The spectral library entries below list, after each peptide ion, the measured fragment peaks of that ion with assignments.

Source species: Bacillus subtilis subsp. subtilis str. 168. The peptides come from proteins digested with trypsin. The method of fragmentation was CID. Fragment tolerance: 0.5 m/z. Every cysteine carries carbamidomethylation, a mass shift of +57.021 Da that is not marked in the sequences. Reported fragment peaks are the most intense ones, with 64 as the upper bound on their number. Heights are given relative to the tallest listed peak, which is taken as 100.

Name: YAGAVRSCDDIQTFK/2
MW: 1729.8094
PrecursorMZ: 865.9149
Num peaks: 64
294.2 9 y2
395.3 16 y3
505.3 7 y4-H2O
506.3 8 y4-NH3
523.5 6 y4
548.4 5
587.6 5
590.7 5
591.4 4
601.4 4 b6-NH3
605.5 4
618.4 12 b6
619.4 8
635.4 5 y10^2+
636.5 51 y5
637.5 18 y5 13C
669.1 5
701.6 4
702.6 5
710.7 17
711.4 4
719.7 14 b13^2+
720.7 5
733.5 9 y6-H2O
734.5 4
743.6 4
749.2 13 y13^2+
751.5 33 y6
752.6 11 y6 13C
753.5 4
784.1 10
785.2 4
844.2 7
847.6 18 b8-H2O
848.6 34
849.5 19
857.2 36 precursor-H2O^2+
858.1 9
980.6 59 b9
981.6 24 b9 13C
982.6 10
1095.5 100 b10
1096.5 56 b10 13C
1097.5 15
1113.7 9 y9
1114.6 4 y9 13C
1173.7 6
1208.6 33 b11
1209.7 20 b11 13C
1210.7 8
1308.8 6
1336.7 32 b12
1337.7 25 b12 13C
1338.7 5
1393.8 5
1419.7 7 b13-H2O
1420.7 6
1421.9 4
1437.8 13 b13
1438.8 15 b13 13C
1439.7 5
1584.8 12 b14
1585.9 9 b14 13C
1586.9 5
Estimated confidence: almost certain

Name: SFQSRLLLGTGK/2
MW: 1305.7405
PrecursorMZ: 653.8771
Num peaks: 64
204.1 6 y2
207.1 6 a2
305.1 7 y3
309.2 4
326.2 3
344.1 12
362.2 31 y4
457.2 4 y5-H2O
468.4 4
473.4 4
475.2 28 y5
476.3 5 y5 13C
480.3 5
508.2 8
510.4 4
519.4 4
525.0 4
528.1 8
537.1 24 y10^2+
571.8 4
588.4 7 y6
606.4 9 b5
610.7 6
623.1 9
627.1 6
632.1 11
635.8 22
636.5 25
645.0 100 precursor-H2O^2+
645.8 8
691.5 3 a6
701.5 9 y7
702.4 4
719.4 5 b6
798.4 23
799.6 8
804.5 6 a7
805.5 3
832.5 49 b7
833.5 14 b7 13C
917.7 5
918.6 5
926.6 5 y9-H2O
927.6 6
928.6 5
935.6 8
944.6 13 y9
945.6 76 b8
946.6 30 b8 13C
1002.6 15 b9
1003.7 8 b9 13C
1046.6 3
1059.8 5
1072.8 5 y10
1073.8 4 y10 13C
1075.7 3 a10
1085.7 4 b10-H2O
1103.7 20 b10
1104.7 14 b10 13C
1159.7 4
1160.7 19 b11
1161.7 11 b11 13C
1178.7 14
1179.8 7
Estimated confidence: almost certain

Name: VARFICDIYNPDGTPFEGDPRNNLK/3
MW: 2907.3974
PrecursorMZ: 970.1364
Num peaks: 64
371.2 41 y6^2+
546.2 15
567.4 5
595.4 9 y10^2+
613.3 9
644.1 27 y11^2+
694.6 6 y12^2+
713.8 5
714.6 5
722.9 40 y13^2+
723.6 18
724.6 6
741.5 100 y6
742.4 34 y6 13C
743.3 8
744.6 5
747.5 4 b6
812.1 8 b14^2+
820.0 16 y15-H2O^2+
821.6 5
829.1 25 y15^2+
862.5 28 b7
863.6 8 b7 13C
864.4 6
877.2 5
886.2 9 y16^2+
910.9 4
913.6 8 y8
916.4 15
917.5 9
952.6 5
955.8 5
958.8 4
975.6 8 b8
976.6 6 b8 13C
988.9 4
1024.5 18
1030.5 8
1031.7 7
1042.6 7 y9
1075.8 6
1085.1 18
1094.9 6
1138.6 22 b9
1139.7 19 b9 13C
1140.7 6
1211.9 5
1252.7 57 b10
1253.7 30 b10 13C
1254.8 9
1268.6 8
1269.8 8 y11-NH3
1286.7 38 y11
1287.7 18 y11 13C
1288.7 5
1382.1 8 b24^2+
1382.9 6
1464.7 36 b12
1465.8 18 b12 13C
1466.6 6
1604.9 4
1622.8 16 b14
1623.8 10 b14 13C
1657.1 6
Estimated confidence: almost certain

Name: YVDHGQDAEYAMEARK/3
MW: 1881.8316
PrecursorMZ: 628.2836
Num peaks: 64
235.2 19 a2
301.2 15
353.2 15
374.4 18 y3
434.9 33 y7^2+ or b8-H2O^2+
485.4 13 y4-H2O
499.3 17 y8^2+ or b9-H2O^2+
502.6 22
503.3 59 y4
504.4 12 y4 13C
506.4 18
508.5 15 b9^2+
514.3 20
515.4 24 b4
527.6 12
534.6 37
535.4 31
541.2 70 y14^3+
553.6 25
567.2 18
571.2 12
574.4 29
575.6 31
581.1 13
583.6 21
584.6 17
589.2 18
590.2 36 b10^2+
592.7 27 y10^2+
593.5 23
596.2 33
597.1 16
598.1 13
605.7 15
606.5 17
609.6 40
610.6 82
611.4 31
613.9 12
616.2 17
617.0 56
618.7 100
619.5 100
634.5 22 y5
685.0 84 y12^2+
695.6 18
705.5 47 y6
706.5 15 y6 13C
753.6 95 y13^2+
754.4 20
802.8 20
810.9 82 y14^2+
811.7 73
815.5 19 b7
819.2 15
852.0 13
860.5 20
868.7 46 y7
869.6 27 y7 13C
877.9 18
963.7 15
997.5 15 y8
1015.6 48 b9
1016.5 19 b9 13C
Estimated confidence: almost certain

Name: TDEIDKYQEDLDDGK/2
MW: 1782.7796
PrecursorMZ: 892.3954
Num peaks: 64
319.2 19 y3
326.1 15
346.2 14 b3
397.2 22
514.3 100
520.3 13
547.3 36 y5
557.3 20
558.3 9
574.3 11 b5
575.3 13
605.7 12
629.4 12
631.4 9
644.6 7 y6-H2O
662.4 24 y6
663.4 13 y6 13C
676.6 9
677.5 13
686.4 49
700.2 10
702.4 7 b6
704.4 33
711.5 9
718.4 13
720.1 18 y12^2+
727.4 8
729.4 8
739.4 11
747.4 9
755.5 11
757.3 85
775.4 98
784.6 76 y13^2+
791.3 21 y7
818.6 10
839.6 20
847.5 18 b7-H2O
856.4 20
865.4 33 b7
866.5 11 b7 13C
870.2 11
873.5 13
874.5 52
875.4 10
901.6 8 y8-H2O
902.4 23 y8-NH3
919.4 16 y8
920.4 8 y8 13C
993.5 13 b8
1082.5 86 y9
1083.5 32 y9 13C
1085.4 8
1122.6 17 b9
1210.7 29 y10
1211.6 16 y10 13C
1237.7 29 b10
1238.6 13 b10 13C
1325.7 30 y11
1326.8 13 y11 13C
1465.8 22 b12
1466.8 13 b12 13C
1580.8 34 b13
1581.8 23 b13 13C
Estimated confidence: almost certain